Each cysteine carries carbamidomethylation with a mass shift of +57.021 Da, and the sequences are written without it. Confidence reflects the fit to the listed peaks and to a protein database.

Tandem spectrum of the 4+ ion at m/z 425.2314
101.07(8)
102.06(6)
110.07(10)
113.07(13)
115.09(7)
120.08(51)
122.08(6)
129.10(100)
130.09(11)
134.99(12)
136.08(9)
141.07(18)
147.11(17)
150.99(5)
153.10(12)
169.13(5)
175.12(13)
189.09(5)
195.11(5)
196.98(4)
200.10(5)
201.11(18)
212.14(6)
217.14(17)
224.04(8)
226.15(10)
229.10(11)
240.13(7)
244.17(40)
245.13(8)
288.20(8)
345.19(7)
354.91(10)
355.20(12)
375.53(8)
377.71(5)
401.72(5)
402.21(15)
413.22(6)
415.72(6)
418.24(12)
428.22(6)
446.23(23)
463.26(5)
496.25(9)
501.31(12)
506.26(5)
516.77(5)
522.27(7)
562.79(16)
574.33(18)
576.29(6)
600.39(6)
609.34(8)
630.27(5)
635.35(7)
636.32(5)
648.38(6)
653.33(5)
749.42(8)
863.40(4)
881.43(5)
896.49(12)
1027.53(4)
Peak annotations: y1 +K (147.11); y2 +P (244.17); y4 +KE (501.31); y5 +F (648.38); y6 +T (749.42); y7 +F (896.49); y8 +M (1027.53); y9 2+ +P (562.79); y9 3+ (375.53); b3 +RST (345.19); b4 +T (446.23); b5 +K (574.33); b7 2+ +PM (401.72); y1-H2O (129.10); y1-NH3 (130.09); y2-H2O (226.15); y3-H2O (355.20); b4-H2O (428.22); b9-H2O 2+ (516.77); a4 (418.24); internal TFKE (506.26); E immonium (102.06); F immonium (120.08)
Leading candidate: RSTTKPMFTFKEPK (prob. 99%)
Theoretical neutral mass: 1696.8971 Da | Bond coverage: 10 of 13 | Order not shown by the fragments: R1-T3, K11-E12

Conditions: The sample was prepared from Homo sapiens. Experimental condition: run type: fraction series; material: ureter tissue; clinical group: healthy; extract: whole tissue protein extract, OFFGel isoelectric focusing prefractionation, tryptic digest; method: Q Exactive, 120 min reversed-phase gradient, DDA; fraction: OFFGel fraction 4. The digestion used trypsin. Fragmented by HCD.